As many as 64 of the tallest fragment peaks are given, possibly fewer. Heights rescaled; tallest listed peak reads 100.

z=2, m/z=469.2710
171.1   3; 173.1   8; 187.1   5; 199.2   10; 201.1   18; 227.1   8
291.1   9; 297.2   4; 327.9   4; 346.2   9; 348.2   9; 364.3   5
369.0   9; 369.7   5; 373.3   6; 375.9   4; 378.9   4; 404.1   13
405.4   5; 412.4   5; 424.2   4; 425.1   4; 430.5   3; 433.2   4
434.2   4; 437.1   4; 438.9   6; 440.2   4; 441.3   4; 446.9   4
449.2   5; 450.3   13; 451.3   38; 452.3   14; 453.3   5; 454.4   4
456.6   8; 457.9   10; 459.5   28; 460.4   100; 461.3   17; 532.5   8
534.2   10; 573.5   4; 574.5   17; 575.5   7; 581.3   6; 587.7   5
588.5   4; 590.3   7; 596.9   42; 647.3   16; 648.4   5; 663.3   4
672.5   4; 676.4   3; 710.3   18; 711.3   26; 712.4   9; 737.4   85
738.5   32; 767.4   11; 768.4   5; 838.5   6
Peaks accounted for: 291.1 y3 +GSK; 348.2 y4 +G; 574.5 y6 +II; 737.4 y7 +Y; 838.5 y8 +T; 201.1 b2 +VT; 364.3 b3 +Y; 590.3 b5 +II; 647.3 b6 +G; 346.2 b3-H2O; 173.1 a2; 460.4 precursor-H2O++; 575.5 y6 isotope; 648.4 b6 isotope; 738.5 y7 isotope
Best match: VTYIIGGSK
Confidence in the match: 99%
Not ruled out: none close
Elemental formula: C43H72N10O13
Explained intensity: 44%
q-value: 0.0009
Measured neutral mass: 936.527 Da
Order not shown by the fragments: G7-K9

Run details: Taxon: Clostridioides difficile 050-P50-2011. Sample details: material: cells (cytoplasmic proteome); genotype: wild type; treatment: low iron; dose: 0.2 µM iron; time: exponential growth phase; medium: Clostridium difficile minimal medium (CDMM). The proteins were cleaved with trypsin. The measurements used LTQ Orbitrap Elite as the mass spectrometer and CID for fragmentation. Fragment tolerance: 0.5 m/z.